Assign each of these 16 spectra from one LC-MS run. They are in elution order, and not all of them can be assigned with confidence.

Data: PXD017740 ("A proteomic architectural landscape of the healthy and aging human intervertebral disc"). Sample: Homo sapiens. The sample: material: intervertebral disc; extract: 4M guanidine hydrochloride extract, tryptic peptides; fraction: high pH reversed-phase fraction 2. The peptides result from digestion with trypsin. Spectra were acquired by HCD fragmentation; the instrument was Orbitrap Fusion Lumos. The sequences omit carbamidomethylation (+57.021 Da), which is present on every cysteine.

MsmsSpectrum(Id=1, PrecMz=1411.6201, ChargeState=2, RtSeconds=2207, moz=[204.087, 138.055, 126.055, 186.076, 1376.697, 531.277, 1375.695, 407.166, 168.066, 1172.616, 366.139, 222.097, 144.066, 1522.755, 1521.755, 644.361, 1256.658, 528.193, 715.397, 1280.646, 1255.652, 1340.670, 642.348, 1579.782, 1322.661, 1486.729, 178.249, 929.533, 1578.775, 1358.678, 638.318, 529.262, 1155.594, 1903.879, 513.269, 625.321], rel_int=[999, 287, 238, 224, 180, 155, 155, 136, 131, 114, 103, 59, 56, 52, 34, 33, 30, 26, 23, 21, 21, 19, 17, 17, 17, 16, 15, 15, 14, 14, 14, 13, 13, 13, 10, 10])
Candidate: N(+1647.61)ETLALPAESK at M+2
Confidence: 0.90
Peak labels:
531.277	y(5)
644.361	y(6)
715.397	y(7)
929.533	y(9)
529.262	b(5)
642.348	b(6)
513.269	y(5)-18
625.321	b(6)-17
138.055	oxonium HexNAc fragment
144.066	oxonium HexNAc fragment
168.066	oxonium HexNAc-2H2O
186.076	oxonium HexNAc-H2O
204.087	oxonium HexNAc
366.139	oxonium HexHexNAc
528.193	oxonium Hex2HexNAc
1172.616	Y0
1375.695	Y1
1521.755	Y1+Fuc
1578.775	Y2
1376.697	Y1 iso1
1522.755	Y1+Fuc iso1
1579.782	Y2 iso1

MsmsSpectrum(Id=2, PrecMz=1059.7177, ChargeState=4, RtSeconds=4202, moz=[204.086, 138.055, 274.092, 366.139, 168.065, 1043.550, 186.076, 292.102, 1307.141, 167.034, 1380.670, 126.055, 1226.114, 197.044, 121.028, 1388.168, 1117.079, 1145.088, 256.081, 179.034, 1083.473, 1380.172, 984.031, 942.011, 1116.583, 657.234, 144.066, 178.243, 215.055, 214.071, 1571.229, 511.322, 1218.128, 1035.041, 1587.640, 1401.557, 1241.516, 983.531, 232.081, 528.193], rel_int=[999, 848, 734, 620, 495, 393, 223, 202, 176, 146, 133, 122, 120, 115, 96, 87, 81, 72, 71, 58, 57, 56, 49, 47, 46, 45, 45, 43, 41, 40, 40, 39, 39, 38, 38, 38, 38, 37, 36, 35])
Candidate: none found

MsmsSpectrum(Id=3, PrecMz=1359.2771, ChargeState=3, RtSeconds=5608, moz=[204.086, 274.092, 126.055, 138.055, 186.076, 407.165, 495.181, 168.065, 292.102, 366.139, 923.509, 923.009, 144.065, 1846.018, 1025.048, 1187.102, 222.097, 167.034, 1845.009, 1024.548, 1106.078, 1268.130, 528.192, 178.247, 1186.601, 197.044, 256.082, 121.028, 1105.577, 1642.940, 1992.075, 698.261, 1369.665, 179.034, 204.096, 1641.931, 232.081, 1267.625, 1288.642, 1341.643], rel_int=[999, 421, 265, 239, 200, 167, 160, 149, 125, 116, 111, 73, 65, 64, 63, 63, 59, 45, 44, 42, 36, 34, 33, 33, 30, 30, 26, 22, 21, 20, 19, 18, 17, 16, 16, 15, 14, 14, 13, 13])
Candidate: no confident match

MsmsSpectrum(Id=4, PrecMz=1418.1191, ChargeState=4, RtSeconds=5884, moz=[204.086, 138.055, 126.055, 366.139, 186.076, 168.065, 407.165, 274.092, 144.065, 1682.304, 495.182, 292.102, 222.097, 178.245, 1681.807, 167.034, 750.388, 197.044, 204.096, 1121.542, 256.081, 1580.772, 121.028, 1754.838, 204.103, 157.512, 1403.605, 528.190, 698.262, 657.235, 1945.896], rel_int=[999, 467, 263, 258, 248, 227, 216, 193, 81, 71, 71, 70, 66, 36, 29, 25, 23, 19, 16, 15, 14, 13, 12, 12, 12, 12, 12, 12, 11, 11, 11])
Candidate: no confident match

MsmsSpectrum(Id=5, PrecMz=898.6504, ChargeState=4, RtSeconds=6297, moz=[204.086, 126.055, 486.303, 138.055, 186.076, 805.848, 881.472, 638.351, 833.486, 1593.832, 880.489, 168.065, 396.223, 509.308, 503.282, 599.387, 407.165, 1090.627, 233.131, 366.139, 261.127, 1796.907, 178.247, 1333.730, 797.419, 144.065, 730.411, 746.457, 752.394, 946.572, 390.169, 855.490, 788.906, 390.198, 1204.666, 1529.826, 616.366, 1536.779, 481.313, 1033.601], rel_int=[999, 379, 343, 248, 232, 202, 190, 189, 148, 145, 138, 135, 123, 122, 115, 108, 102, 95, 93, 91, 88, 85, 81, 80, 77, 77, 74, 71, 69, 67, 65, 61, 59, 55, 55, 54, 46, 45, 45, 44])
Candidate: M(+15.99)IENGSLSFLPTLR plus an N-glycan near 1997 Da; its composition is open, taking the precursor as the M+1 isotope peak
Confidence: 0.90
Peak labels:
486.303	y(4)
599.387	y(5)
746.457	y(6)
833.486	y(7)
946.572	y(8)
1033.601	y(9)
1090.627	y(10)
1204.666	y(11)
261.127	b(2)
390.169	b(3)
233.131	a(2)
138.055	oxonium HexNAc fragment
144.065	oxonium HexNAc fragment
168.065	oxonium HexNAc-2H2O
186.076	oxonium HexNAc-H2O
204.086	oxonium HexNAc
366.139	oxonium HexHexNAc
797.419	Y0^2+
1593.832	Y0
1796.907	Y1

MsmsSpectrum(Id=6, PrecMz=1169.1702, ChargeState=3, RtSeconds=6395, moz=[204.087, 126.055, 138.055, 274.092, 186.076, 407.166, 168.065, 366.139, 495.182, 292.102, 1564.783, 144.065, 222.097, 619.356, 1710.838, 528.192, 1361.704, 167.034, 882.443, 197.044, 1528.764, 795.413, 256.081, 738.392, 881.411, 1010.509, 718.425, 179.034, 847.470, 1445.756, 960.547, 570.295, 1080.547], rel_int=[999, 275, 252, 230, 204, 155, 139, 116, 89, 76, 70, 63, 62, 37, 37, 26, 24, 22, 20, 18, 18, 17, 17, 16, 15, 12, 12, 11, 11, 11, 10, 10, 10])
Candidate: N(+2141.79)ASEIEVPFVTR at M+2
Confidence: 0.90
Peak labels:
619.356	y(5)
718.425	y(6)
847.470	y(7)
960.547	y(8)
138.055	oxonium HexNAc fragment
144.065	oxonium HexNAc fragment
168.065	oxonium HexNAc-2H2O
186.076	oxonium HexNAc-H2O
204.087	oxonium HexNAc
274.092	oxonium NeuAc-H2O
292.102	oxonium NeuAc
366.139	oxonium HexHexNAc
528.192	oxonium Hex2HexNAc
1361.704	Y0
1564.783	Y1
1710.838	Y1+Fuc

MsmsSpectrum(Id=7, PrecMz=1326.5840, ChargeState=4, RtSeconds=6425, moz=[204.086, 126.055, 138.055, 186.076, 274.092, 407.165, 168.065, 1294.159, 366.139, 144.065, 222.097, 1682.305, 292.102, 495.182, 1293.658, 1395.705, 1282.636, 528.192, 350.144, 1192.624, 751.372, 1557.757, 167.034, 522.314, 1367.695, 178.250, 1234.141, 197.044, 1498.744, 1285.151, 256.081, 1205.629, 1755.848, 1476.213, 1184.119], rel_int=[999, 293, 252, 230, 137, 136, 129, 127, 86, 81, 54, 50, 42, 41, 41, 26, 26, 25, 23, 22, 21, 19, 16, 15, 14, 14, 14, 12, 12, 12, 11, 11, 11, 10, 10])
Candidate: not identified

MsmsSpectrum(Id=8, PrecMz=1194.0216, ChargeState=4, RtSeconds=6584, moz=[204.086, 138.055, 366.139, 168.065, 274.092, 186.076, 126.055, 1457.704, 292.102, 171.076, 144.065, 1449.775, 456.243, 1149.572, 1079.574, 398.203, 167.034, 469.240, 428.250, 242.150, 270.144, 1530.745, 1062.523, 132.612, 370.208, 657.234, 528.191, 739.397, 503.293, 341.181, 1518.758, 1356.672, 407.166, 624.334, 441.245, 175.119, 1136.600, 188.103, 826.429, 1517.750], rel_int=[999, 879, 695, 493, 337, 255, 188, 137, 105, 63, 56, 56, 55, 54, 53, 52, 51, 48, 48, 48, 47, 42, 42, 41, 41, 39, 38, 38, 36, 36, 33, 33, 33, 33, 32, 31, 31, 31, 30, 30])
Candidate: not identified

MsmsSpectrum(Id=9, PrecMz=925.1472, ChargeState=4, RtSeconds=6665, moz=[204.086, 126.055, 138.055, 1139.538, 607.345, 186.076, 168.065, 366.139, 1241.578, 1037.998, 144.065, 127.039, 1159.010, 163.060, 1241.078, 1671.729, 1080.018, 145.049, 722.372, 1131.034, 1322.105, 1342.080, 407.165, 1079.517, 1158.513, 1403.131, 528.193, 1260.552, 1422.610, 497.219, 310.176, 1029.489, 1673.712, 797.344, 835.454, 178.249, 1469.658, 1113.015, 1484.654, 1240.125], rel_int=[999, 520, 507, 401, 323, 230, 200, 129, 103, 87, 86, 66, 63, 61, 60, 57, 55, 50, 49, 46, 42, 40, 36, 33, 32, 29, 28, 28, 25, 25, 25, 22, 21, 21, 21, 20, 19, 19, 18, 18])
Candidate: YFWYHN(+1622.58)DTLLDPSLYK
Confidence: 0.90
Peak labels:
310.176	y(2)
607.345	y(5)
722.372	y(6)
835.454	y(7)
497.219	b(3)
797.344	b(5)
138.055	oxonium HexNAc fragment
144.065	oxonium HexNAc fragment
168.065	oxonium HexNAc-2H2O
186.076	oxonium HexNAc-H2O
204.086	oxonium HexNAc
366.139	oxonium HexHexNAc
528.193	oxonium Hex2HexNAc
1037.998	Y0^2+
1139.538	Y1^2+
1241.078	Y2^2+
1322.105	Y3^2+
1403.131	Y4^2+
1241.578	Y2^2+ iso1

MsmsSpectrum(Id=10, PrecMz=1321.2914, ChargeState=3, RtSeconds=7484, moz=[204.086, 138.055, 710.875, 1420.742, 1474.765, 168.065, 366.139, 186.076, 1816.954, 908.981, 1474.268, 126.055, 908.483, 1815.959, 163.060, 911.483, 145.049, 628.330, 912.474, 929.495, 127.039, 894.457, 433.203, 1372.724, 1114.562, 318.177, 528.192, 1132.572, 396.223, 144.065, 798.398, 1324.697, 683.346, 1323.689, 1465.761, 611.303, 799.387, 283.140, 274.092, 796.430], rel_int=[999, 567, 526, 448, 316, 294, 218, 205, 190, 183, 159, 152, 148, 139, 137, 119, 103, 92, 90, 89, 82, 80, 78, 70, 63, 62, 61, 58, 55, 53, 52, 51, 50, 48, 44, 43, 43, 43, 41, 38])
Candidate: IADTNITSIPQGLPPSLTELHLDGNK, glycosylated (about 1216 Da of glycan, composition uncertain), taking the precursor as the M+1 isotope peak
Confidence: 0.90
Peak labels:
318.177	y(3)
433.203	y(4)
683.346	y(6)
796.430	y(7)
1323.689	y(12)
1420.742	y(13)
710.875	y(13)^2+
1815.959	y(17)
908.483	y(17)^2+
628.330	b(6)
929.495	b(9)
611.303	b(6)-17
798.398	b(8)-18
799.387	b(8)-17
911.483	b(9)-18
912.474	b(9)-17
138.055	oxonium HexNAc fragment
144.065	oxonium HexNAc fragment
168.065	oxonium HexNAc-2H2O
186.076	oxonium HexNAc-H2O
204.086	oxonium HexNAc
366.139	oxonium HexHexNAc
528.192	oxonium Hex2HexNAc
1372.724	Y0^2+
1474.268	Y1^2+
283.140	internal PQG
396.223	internal IPQG
908.981	y(17)^2+ iso1
1324.697	y(12) iso1
1474.765	Y1^2+ iso1
1816.954	y(17) iso1

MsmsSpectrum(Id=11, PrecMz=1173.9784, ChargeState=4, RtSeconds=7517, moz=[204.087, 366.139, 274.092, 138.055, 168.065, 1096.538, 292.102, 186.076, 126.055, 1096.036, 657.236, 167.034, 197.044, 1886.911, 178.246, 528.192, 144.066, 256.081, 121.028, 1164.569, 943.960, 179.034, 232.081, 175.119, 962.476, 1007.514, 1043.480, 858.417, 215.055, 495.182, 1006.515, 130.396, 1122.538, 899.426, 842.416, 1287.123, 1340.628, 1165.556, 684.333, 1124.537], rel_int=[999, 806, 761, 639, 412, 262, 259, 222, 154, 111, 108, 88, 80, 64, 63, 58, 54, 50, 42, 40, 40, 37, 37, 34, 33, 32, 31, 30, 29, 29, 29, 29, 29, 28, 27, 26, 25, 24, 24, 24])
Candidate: not identified

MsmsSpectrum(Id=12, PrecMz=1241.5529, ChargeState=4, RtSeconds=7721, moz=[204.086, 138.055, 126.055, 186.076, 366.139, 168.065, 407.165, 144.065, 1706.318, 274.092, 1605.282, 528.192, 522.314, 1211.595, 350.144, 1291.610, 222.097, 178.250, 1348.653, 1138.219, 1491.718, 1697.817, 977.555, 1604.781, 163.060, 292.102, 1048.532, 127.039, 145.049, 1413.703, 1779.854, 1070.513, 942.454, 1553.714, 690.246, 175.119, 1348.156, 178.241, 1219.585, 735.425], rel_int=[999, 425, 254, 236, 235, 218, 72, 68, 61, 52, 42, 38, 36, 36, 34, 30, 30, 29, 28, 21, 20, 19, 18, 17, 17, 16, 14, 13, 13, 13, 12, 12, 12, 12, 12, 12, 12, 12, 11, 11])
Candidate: INGTQICPNDLVAFHDFSSDLENVPHLR, glycosylated (about 1753 Da of glycan, composition uncertain), taking the precursor as the M+2 isotope peak
Confidence: 0.90
Peak labels:
175.119	y(1)
522.314	y(4)
735.425	y(6)
977.555	y(8)
1413.703	y(12)
942.454	y(16)^2+
1048.532	y(18)^2+
1211.595	y(21)^2+
1291.610	y(22)^2+
1348.156	y(23)^2+
138.055	oxonium HexNAc fragment
144.065	oxonium HexNAc fragment
168.065	oxonium HexNAc-2H2O
186.076	oxonium HexNAc-H2O
204.086	oxonium HexNAc
366.139	oxonium HexHexNAc
528.192	oxonium Hex2HexNAc
1604.781	Y0^2+
1706.318	Y1^2+
1348.653	y(23)^2+ iso1
1605.282	Y0^2+ iso1

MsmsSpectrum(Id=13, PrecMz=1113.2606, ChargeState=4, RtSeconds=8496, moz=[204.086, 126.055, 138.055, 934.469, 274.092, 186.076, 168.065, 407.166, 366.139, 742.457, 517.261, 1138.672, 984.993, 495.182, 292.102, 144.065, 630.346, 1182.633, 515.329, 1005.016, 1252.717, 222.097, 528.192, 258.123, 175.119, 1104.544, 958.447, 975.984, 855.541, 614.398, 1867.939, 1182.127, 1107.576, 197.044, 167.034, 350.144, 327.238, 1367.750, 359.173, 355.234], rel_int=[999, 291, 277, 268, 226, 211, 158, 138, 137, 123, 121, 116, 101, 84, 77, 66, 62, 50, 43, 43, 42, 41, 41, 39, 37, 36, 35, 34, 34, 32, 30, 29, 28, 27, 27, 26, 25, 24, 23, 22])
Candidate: not identified

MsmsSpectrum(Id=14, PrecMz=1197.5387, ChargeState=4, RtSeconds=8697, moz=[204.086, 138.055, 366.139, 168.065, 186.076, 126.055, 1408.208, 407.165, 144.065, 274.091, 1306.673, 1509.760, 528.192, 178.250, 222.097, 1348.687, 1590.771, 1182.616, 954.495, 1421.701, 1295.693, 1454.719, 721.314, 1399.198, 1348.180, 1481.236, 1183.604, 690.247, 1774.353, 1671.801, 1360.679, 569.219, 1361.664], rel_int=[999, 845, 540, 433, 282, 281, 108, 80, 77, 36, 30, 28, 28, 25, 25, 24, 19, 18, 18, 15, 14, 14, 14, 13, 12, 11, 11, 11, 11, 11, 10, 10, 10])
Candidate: unknown

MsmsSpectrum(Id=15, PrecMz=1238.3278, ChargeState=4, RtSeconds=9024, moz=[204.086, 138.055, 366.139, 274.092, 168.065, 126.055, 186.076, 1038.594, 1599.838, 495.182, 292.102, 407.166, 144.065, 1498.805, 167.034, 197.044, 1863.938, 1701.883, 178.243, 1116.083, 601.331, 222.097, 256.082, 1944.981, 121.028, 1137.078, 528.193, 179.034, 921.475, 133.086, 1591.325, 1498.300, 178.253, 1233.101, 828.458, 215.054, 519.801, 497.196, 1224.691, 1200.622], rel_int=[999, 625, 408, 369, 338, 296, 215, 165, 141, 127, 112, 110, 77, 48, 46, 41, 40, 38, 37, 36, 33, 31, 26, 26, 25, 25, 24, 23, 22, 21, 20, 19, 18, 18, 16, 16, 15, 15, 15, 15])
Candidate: no reliable match

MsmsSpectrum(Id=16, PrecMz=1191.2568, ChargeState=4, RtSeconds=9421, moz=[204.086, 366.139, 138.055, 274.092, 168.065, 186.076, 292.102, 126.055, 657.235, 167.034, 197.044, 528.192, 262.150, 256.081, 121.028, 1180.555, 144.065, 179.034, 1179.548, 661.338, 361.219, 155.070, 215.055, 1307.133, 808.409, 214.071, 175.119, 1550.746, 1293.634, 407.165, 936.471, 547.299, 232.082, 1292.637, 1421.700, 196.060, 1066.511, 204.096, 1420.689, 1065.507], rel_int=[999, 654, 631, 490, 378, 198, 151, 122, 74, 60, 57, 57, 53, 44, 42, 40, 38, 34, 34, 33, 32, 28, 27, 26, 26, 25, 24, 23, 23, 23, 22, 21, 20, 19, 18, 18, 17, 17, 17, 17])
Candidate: not identified